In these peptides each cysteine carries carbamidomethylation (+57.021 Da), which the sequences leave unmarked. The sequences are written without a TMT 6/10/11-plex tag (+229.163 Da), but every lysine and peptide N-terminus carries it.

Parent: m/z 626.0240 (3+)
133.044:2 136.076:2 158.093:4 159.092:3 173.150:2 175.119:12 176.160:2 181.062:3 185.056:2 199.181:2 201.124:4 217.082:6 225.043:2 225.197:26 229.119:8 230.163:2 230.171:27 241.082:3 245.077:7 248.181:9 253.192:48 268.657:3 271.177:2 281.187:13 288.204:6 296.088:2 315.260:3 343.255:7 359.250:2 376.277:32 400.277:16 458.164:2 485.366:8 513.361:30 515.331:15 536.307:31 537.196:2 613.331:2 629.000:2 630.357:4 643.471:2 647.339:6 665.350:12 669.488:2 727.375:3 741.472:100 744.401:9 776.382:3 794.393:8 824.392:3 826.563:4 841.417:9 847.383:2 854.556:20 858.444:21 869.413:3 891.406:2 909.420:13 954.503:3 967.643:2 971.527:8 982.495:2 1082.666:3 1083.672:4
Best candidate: LGILDLLDEECK - very strong, 99%
Molecular formula: C77[13C]8H144N16[15N]2O26S
Monoisotopic mass: 1875.0429 Da
Precursor mass error: +3.9 ppm
Bonds covered: 10 of 11
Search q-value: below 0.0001
Residues whose order the peaks leave open: L4-D5
Peak labels:
133.044 2 immonium C(cam)
136.076 2 ?
158.093 4 ?
159.092 3 ?
173.150 2 ?
175.119 12 ?
176.160 2 ?
181.062 3 ?
185.056 2 ?
199.181 2 ?
201.124 4 LD-CO internal
217.082 6 DE-CO internal
225.043 2 ?
225.197 26 ?
229.119 8 LD internal
230.163 2 ?
230.171 27 tag ion
241.082 3 ?
245.077 7 DE internal
248.181 9 ?
253.192 48 ?
268.657 3 y2 2+
271.177 2 ?
281.187 13 ?
288.204 6 ?
296.088 2 ?
315.260 3 a1
343.255 7 b1
359.250 2 y1-NH3
376.277 32 y1
400.277 16 b2
458.164 2 ?
485.366 8 a3
513.361 30 b3
515.331 15 ?
536.307 31 y2
537.196 2 ?
613.331 2 ?
629.000 2 ?
630.357 4 ?
643.471 2 ?
647.339 6 y3-H2O
665.350 12 y3
669.488 2 ?
727.375 3 ?
741.472 100 b5
744.401 9 ?
776.382 3 y4-H2O
794.393 8 y4
824.392 3 ?
826.563 4 a6
841.417 9 ?
847.383 2 ?
854.556 20 b6
858.444 21 ?
869.413 3 ?
891.406 2 y5-H2O
909.420 13 y5
954.503 3 ?
967.643 2 b7
971.527 8 ?
982.495 2 ?
1082.666 3 b8
1083.672 4 ?

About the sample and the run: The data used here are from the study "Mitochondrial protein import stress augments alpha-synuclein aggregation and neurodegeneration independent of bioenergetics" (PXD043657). The sample was sourced from Mus musculus. Conditions of this sample: material: spinal cord, Triton X-100 insoluble fraction; extract: 0.5% Triton X-100 insoluble fraction. Protein digestion was performed with trypsin. Data were collected on Orbitrap Fusion Lumos.